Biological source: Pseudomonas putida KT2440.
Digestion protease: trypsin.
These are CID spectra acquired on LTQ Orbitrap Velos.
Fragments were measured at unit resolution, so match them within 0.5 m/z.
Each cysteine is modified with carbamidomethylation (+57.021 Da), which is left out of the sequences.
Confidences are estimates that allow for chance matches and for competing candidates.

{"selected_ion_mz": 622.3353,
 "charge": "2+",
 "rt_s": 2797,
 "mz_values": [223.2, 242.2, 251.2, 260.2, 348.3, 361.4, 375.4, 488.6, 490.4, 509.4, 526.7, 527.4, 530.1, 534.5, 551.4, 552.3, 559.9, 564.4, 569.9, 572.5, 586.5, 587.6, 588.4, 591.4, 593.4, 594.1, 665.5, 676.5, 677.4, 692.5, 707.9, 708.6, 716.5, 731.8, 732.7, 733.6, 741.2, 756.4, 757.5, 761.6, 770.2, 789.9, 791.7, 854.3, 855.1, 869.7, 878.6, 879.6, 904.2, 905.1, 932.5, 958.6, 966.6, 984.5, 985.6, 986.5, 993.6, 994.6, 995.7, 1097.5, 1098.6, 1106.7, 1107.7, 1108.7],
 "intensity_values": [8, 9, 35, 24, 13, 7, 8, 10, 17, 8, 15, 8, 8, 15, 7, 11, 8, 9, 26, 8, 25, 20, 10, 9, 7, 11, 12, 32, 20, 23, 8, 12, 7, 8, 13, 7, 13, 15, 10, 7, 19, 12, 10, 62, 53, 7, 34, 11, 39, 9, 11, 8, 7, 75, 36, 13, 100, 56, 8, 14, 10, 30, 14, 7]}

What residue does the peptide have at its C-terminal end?
Lysine, K.

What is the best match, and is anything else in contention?
HLDSVGFIDIK
Estimated confidence: 0.99
Close rivals: none found

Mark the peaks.
993.6 y9+, 984.5 b9+, 994.6 y9+ 13C, 985.6 b9+ 13C, 251.2 b2+, 878.6 y8+, 1106.7 y10+, 260.2 y2+, 692.5 y6+, 756.4 b7+, 1107.7 y10+ 13C, 1097.5 b10+, 552.3 b5+, 879.6 y8+ 13C, 1098.6 b10+ 13C, 242.2 y2-H2O+, 223.2 a2+, 869.7 b8+, 966.6 b9-H2O+